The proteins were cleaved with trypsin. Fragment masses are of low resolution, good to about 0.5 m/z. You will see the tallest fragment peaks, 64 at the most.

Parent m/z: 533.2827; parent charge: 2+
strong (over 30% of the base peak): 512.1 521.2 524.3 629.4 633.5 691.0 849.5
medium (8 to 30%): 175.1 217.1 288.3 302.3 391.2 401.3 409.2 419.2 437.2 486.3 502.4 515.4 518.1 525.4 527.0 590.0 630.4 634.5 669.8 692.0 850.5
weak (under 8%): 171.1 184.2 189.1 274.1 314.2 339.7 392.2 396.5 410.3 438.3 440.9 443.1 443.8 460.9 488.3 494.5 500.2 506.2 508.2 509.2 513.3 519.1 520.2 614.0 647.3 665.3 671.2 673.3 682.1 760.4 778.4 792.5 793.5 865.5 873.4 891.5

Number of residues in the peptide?
Peptide length = 9 residues.

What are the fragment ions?
175.1 -> y1 +R, 288.3 -> y2 +L, 401.3 -> y3 +L, 629.4 -> y5 +VE, 792.5 -> y6 +Y, 849.5 -> y7 +G, 217.1 -> b2 +TD, 274.1 -> b3 +G, 437.2 -> b4 +Y, 665.3 -> b6 +VE, 778.4 -> b7 +L, 891.5 -> b8 +L, 419.2 -> b4-H2O, 647.3 -> b6-H2O, 760.4 -> b7-H2O, 873.4 -> b8-H2O, 189.1 -> a2, 409.2 -> a4, 508.2 -> a5, 524.3 -> precursor-H2O^2, 438.3 -> b4 isotope, 630.4 -> y5 isotope, 793.5 -> y6 isotope, 850.5 -> y7 isotope

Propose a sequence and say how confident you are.
- TDGYVELLR (confidence 99%)

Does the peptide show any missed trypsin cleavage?
Missed sites: 0.

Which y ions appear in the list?
y1, y2, y3, y5, y6 and y7.